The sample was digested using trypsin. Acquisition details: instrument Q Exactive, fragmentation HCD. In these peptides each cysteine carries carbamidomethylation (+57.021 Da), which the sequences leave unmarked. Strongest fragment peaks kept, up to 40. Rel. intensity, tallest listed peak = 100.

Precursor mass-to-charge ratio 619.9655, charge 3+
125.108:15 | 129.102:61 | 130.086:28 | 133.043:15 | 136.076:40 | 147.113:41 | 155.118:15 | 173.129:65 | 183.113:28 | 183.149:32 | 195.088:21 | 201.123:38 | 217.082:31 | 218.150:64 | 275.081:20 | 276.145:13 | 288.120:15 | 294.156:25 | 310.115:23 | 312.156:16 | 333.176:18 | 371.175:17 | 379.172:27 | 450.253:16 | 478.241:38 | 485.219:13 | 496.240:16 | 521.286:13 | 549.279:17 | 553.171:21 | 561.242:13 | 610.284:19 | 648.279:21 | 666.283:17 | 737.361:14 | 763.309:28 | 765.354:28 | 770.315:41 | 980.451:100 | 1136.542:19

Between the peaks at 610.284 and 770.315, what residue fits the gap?
The difference is 160.031, which corresponds to cysteine (C) with carbamidomethylation, residue mass 160.031.

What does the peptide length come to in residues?
It has 17 residues.

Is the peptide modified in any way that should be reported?
None to report.

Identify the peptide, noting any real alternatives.
LSEAPSHGVPICNYDAK
Estimated confidence: confident

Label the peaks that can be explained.
- y(1), 147.113
- y(2), 218.150
- y(3), 333.176
- y(4), 496.240
- y(5), 610.284
- y(6), 770.315
- y(8), 980.451
- y(10), 1136.542
- b(2), 201.123
- y(1)-H2O, 129.102
- y(1)-NH3, 130.086
- b(2)-H2O, 183.113
- b(3)-H2O, 312.156
- a(2), 173.129
- int(HG), 195.088
- int(SE), 217.082
- int(CN), 275.081
- int(SEA), 288.120
- int(HGV), 294.156
- int(PIC), 371.175
- int(PSHG), 379.172
- int(PSHGV), 478.241
- int(PICN), 485.219
- int(CNYD), 553.171
- int(PICNY), 648.279
- int(PICNYD), 763.309
- Imm-C(cam), 133.043
- Imm-Y, 136.076